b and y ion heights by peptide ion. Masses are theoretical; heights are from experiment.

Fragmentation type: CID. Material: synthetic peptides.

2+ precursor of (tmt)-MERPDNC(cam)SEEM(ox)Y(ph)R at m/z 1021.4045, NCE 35
490.253,1% b2
646.354,1% b3
858.434,13% b5
972.477,100% b6
1184.375,6% y8

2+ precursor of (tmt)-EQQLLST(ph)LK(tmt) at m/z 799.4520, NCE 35
359.213,10% b1
376.276,56% y1
487.271,11% b2
489.360,100% y2
556.320,3% y7²⁺
615.330,16% b3
670.374,6% y3
728.414,51% b4
757.406,33% y4
841.498,44% b5
870.490,11% y5
928.530,15% b6
983.574,6% y6
1109.544,3% b7
1111.633,2% y7
1222.628,10% b8
1239.691,2% y8

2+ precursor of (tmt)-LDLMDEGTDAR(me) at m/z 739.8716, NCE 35
260.172,51% y2
343.254,5% b1
458.281,33% b2
533.268,10% y5
571.365,9% b3
662.310,37% y6
702.406,12% b4
777.337,5% y7
817.433,57% b5
908.378,6% y8
946.475,14% b6
1003.497,4% b7
1021.462,24% y9
1104.544,3% b8
1136.489,9% y10
1219.571,100% b9
1290.609,5% b10

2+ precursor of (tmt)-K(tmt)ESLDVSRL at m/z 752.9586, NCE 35
375.235,2% y3
458.797,1% b4²⁺
459.748,1% y8²⁺
474.303,72% y4
516.310,20% b5²⁺
565.845,6% b6²⁺
587.428,8% b1
589.330,3% y5
609.361,6% b7²⁺
687.411,42% b8²⁺
702.414,1% y6
716.471,14% b2
789.446,14% y7
803.503,2% b3
916.587,4% b4
918.489,5% y8
1031.614,100% b5
1130.682,4% b6
1217.714,3% b7

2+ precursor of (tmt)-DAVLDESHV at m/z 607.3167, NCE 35
255.145,23% y2
342.177,16% y3
345.197,8% b1
350.169,2% y6²⁺
416.234,4% b2
435.222,2% y8²⁺
471.220,23% y4
515.303,15% b3
548.777,100% b8²⁺
586.247,12% y5
628.387,16% b4
699.331,5% y6
743.414,74% b5
798.399,2% y7
869.436,5% y8
872.456,56% b6
959.488,89% b7

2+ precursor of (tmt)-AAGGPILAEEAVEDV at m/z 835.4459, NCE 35
301.207,12% b1
362.156,19% y3
372.244,19% b2
429.266,6% b3
461.224,12% y4
486.287,6% b4
532.261,12% y5
661.304,25% y6
696.424,69% b6
790.346,37% y7
809.508,100% b7
861.384,31% y8
880.545,87% b8
974.468,19% y9
1009.588,62% b9
1138.631,44% b10
1209.668,50% b11
1298.647,12% y13
1308.736,75% b12
1369.685,12% y14

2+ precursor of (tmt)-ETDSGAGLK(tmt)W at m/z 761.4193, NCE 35
359.213,15% b1
460.260,9% b2
531.793,3% y8²⁺
562.355,17% y2
575.287,100% b3
582.317,2% y9²⁺
659.374,99% b9²⁺
662.319,9% b4
675.439,5% y3
719.341,9% b5
732.461,20% y4
790.378,12% b6
803.498,5% y5
847.399,9% b7
860.519,10% y6
947.551,85% y7
960.484,13% b8
1062.578,9% y8
1163.626,16% y9

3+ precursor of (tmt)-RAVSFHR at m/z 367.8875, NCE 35
156.593,3% y2²⁺
175.119,44% y1
193.639,7% b1²⁺
229.158,4% b2²⁺
230.127,8% y3²⁺
273.643,4% y4²⁺
278.692,2% b3²⁺
312.178,8% y2
322.208,4% b4²⁺
323.177,2% y5²⁺
386.271,2% b1
395.742,13% b5²⁺
457.308,8% b2
459.246,8% y3
464.272,100% b6²⁺
546.278,11% y4
645.347,2% y5
716.384,2% y6
790.477,11% b5